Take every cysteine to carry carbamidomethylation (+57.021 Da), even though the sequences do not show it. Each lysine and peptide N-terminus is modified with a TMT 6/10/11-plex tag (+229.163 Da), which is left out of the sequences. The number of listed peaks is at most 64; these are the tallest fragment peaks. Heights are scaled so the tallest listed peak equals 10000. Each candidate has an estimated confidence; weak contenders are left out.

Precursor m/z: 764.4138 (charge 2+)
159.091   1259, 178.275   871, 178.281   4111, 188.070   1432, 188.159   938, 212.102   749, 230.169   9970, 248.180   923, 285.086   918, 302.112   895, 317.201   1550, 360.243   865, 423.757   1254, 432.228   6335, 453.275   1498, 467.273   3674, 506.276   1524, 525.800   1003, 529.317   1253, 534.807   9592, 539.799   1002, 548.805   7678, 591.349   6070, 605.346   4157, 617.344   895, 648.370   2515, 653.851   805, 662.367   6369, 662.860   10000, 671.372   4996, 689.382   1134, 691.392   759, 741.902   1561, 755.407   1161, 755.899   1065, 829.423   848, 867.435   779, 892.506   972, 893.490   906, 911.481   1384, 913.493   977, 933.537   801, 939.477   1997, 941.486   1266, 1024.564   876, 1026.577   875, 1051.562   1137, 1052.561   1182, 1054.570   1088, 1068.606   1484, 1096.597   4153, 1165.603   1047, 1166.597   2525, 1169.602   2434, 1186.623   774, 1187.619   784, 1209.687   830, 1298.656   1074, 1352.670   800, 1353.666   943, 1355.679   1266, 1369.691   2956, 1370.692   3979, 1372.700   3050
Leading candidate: SDGKSYLNW [strong]
Elemental formula: C64[13C]8H108N14[15N]2O20
Monoisotopic mass: 1526.8135 Da
Mass error: -0.3 ppm
Bond coverage: 7 of 8
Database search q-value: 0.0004
Specificity: one end was not made by the enzyme
Order not shown by the fragments: G3-K4
Interpreted peaks:
- intact tag, 230.169
- b6++, 548.805
- b8++, 662.367
- b2+, 432.228
- b7++, 605.346
- b6+, 1096.597
- b5++, 467.273
- b1+, 317.201
- a6+, 1068.606
- imm(W), 159.091
- b4++, 423.757
- prec-H2O++, 755.407
- prec-NH3++, 755.899
- b6-H2O++, 539.799
- internal DGKS, 617.344
- y2-NH3+, 302.112
- b7+, 1209.687
- b8-NH3++, 653.851
- b5+, 933.537

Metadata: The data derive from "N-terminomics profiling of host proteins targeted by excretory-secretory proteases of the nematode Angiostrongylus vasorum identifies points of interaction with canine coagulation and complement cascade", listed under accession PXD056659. The study's record names Canis lupus familiaris and Angiostrongylus vasorum. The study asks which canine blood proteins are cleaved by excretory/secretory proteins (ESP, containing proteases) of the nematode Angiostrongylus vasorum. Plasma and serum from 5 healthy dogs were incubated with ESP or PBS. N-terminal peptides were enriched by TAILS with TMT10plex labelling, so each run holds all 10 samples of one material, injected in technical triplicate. ProteoMiner enrichment, reduction/alkylation, TMT10plex N-terminal labelling, pooling, trypsin digestion, HPG-ALD polymer negative selection (TAILS), C18 cleanup; nanoLC C18 Orbitrap Fusion Lumos DDA, HCD, positive mode. The peptides result from digestion with trypsin. The instrument in this experiment was Orbitrap Fusion Lumos; ions were fragmented by HCD.